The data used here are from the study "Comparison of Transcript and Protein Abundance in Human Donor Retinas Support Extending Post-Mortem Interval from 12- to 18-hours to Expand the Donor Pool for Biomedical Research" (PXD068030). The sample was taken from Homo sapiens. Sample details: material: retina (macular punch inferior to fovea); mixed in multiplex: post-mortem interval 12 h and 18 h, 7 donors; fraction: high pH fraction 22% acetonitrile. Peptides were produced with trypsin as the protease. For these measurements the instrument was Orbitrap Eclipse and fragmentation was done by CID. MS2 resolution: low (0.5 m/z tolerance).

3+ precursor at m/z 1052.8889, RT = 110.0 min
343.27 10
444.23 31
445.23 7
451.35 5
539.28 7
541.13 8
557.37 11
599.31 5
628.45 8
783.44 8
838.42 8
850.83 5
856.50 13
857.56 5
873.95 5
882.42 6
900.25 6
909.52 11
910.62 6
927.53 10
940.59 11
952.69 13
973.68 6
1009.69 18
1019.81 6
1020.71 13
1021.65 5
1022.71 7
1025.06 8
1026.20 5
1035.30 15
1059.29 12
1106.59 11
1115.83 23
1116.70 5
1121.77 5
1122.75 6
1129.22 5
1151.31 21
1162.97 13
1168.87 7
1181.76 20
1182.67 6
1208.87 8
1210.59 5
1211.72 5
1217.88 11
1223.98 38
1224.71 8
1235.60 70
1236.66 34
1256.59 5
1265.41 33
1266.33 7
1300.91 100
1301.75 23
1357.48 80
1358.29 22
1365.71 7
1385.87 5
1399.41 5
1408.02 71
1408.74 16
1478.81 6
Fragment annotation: [(343.27, "y3"), (444.23, "y4"), (445.23, "y4 13C"), (539.28, "y5-H2O"), (557.37, "y5"), (628.45, "y6"), (838.42, "y8-H2O"), (856.50, "y8"), (857.56, "y8 13C"), (909.52, "y9-H2O"), (910.62, "y9-H2O 13C"), (927.53, "y9"), (952.69, "y19-H2O(2+)"), (1009.69, "b16(2+)"), (1059.29, "b17(2+)"), (1106.59, "b7"), (1115.83, "b18(2+)"), (1121.77, "y11-H2O"), (1122.75, "y11-NH3"), (1151.31, "b19(2+)"), (1181.76, "y23-H2O(2+)"), (1210.59, "y12"), (1235.60, "b8"), (1236.66, "b8 13C"), (1265.41, "b21(2+)"), (1300.91, "b22(2+)"), (1357.48, "b23(2+)"), (1408.02, "b24(2+)")]
Best match: [+304.2071]-LTEEEEAEPGTEVDLAVLADLALTPAR
Probability correct: 90%
Monoisotopic mass: 3155.6410 Da
Bonds covered: 11 of 26
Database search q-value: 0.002
Organism: Homo sapiens
Neutral mass: 3155.645 Da